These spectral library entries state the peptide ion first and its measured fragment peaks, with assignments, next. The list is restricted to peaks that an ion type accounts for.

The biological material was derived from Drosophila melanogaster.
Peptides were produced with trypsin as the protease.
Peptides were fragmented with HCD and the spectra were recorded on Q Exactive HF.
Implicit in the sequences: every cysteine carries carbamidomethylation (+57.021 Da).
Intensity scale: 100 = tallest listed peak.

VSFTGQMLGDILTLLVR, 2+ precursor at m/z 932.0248
159.0764 3 int TG
175.1190 19 y(1)
186.0876 3 int GQ
187.1078 3 b(2)
221.1280 5 int FT-CO
249.1230 10 int FT
274.1878 5 y(2)
287.1334 11 int TGQ
316.1646 12 b(3)-H2O
318.1444 5 int SFT-H2O
336.1542 3 int SFT
387.2697 13 y(3)
435.2238 3 b(4)
500.3526 6 y(4)
601.3998 13 y(5)
602.2954 3 b(6)-H2O
714.4828 14 y(6)
827.5722 24 y(7)
942.6038 16 y(8)
999.6212 100 y(9)
1112.7036 67 y(10)
1243.7446 48 y(11)
1371.8037 14 y(12)
1428.8217 33 y(13)
1529.8582 12 y(14)
Est. probability: 99%

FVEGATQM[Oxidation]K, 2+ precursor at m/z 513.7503
72.0815 54 Imm-V
74.0605 4 Imm-T
84.0448 9 Imm-E-H2O
84.0813 17 Imm-K-NH3
102.0554 9 Imm-E
120.0811 100 Imm-F
129.1023 30 y(1)-H2O
130.0864 15 y(1)-NH3
147.1126 24 y(1)
155.0803 4 int AT-H2O
173.0919 6 int AT
201.1240 6 int VE-CO
219.1493 98 a(2)
229.1169 4 int VE
247.1440 26 b(2)
294.1488 14 y(2)
523.2544 6 y(4)
587.3130 16 y(6)-CH4SO
651.3099 23 y(6)
716.3551 27 y(7)-CH4SO
762.3400 7 y(7)-H2O
780.3558 28 y(7)
Est. probability: 99%